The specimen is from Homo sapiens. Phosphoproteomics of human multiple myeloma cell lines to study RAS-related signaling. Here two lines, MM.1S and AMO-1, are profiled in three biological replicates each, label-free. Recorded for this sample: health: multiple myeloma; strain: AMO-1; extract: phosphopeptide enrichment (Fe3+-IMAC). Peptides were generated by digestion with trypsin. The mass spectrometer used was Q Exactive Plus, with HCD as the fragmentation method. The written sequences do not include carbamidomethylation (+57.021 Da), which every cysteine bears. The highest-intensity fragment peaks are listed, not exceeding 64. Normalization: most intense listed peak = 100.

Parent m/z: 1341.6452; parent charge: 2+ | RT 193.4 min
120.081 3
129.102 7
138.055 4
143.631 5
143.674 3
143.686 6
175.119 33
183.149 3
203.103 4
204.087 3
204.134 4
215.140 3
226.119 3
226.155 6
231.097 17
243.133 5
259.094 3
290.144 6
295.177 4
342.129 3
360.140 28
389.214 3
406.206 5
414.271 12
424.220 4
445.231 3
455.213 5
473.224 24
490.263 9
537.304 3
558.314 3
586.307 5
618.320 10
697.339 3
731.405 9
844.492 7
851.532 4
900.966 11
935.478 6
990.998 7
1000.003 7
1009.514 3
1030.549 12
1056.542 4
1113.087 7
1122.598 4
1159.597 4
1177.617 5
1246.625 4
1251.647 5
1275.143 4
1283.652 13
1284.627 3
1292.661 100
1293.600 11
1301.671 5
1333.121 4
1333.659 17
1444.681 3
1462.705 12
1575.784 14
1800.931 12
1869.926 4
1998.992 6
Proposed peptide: TEELIES[+79.9663]PKLESSEGEIIQTVDR (secure)
Elemental formula: C110H185N28O47P | Calculated mass: 2681.2685 Da | Share of listed intensity explained: 78% | Bond coverage: 18 of 22 | Protein: Protein SCAF11 (SCAF11, Q99590) | Measured neutral mass: 2681.276 Da
Ion assignments: 175.12 y1; 203.10 a2; 215.14 EL-28 internal; 226.16 PK internal; 231.10 b2; 243.13 EL internal; 259.09 EE internal; 290.14 y2; 342.13 b3-18; 360.14 b3; 389.21 y3; 445.23 a4; 455.21 b4-18; 473.22 b4; 490.26 y4; 558.31 a5; 586.31 b5; 618.32 y5; 697.34 b6-18; 731.41 y6; 844.49 y7; 900.97 y16^2+; 935.48 y17-98^2+; 1000.00 y18-98^2+; 1009.51 b9-98; 1030.55 y9; 1056.54 y19-98^2+; 1113.09 y20-98^2+; 1122.60 b10-98; 1159.60 y10; 1177.62 y21-98^2+; 1246.63 y11; 1251.65 b11-98; 1292.66 p-98^2+; 1333.12 p-17^2+; 1333.66 y12; 1444.68 y13-18; 1462.71 y13; 1575.78 y14; 1800.93 y16; 1998.99 y18-98